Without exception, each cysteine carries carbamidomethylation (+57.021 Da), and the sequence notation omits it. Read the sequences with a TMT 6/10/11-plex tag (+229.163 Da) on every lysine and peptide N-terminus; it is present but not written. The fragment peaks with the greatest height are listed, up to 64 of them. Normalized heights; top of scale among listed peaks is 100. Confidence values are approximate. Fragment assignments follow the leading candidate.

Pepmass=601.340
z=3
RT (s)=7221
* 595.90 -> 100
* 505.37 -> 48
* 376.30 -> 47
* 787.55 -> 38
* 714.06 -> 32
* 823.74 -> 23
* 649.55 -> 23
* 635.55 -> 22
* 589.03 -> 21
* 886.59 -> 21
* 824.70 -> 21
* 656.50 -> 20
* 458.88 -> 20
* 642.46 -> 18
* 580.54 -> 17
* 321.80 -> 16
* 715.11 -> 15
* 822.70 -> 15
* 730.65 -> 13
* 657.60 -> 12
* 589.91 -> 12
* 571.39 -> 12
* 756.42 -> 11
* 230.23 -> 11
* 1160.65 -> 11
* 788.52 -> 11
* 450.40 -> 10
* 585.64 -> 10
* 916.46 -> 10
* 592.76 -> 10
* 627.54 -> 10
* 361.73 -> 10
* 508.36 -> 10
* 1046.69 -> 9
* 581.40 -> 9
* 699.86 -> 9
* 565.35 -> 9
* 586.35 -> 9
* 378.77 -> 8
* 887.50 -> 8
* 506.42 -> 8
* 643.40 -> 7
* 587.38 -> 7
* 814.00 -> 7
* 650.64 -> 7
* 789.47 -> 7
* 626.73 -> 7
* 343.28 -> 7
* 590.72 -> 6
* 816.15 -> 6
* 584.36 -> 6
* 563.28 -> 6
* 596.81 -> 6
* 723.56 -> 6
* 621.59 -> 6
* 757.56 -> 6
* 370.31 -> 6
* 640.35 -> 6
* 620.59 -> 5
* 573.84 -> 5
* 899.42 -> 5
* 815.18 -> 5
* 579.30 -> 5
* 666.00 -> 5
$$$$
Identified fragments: 505.37 [y2], 376.30 [y1], 787.55 [b5], 714.06 [b10^2+], 649.55 [b9^2+], 886.59 [b6], 656.50 [b4], 458.88 [y5^2+], 642.46 [y3], 321.80 [y3^2+], 730.65 [y10^2+], 756.42 [y4], 1160.65 [b8], 788.52 [b5 isotope], 916.46 [y5], 508.36 [y6^2+], 1046.69 [b7], 378.77 [y4^2+], 887.50 [b6 isotope], 506.42 [y2 isotope], 643.40 [y3 isotope], 343.28 [b1], 757.56 [y4 isotope], 640.35 [b9-18^2+], 573.84 [y7^2+], 899.42 [y5-17]
Proposed sequence: LLSLMVCNHEK [high]
Calculated monoisotopic mass: 1800.9996 Da | Explained intensity: 47% | Protein's organism: Homo sapiens | Observed mass: 1800.998 Da

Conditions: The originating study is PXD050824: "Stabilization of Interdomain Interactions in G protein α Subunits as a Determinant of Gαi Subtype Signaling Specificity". The origin of the sample is Homo sapiens. Digestion enzyme: trypsin. Note that the data were acquired on Orbitrap Fusion with CID fragmentation. Fragment m/z values are accurate only to about 0.5.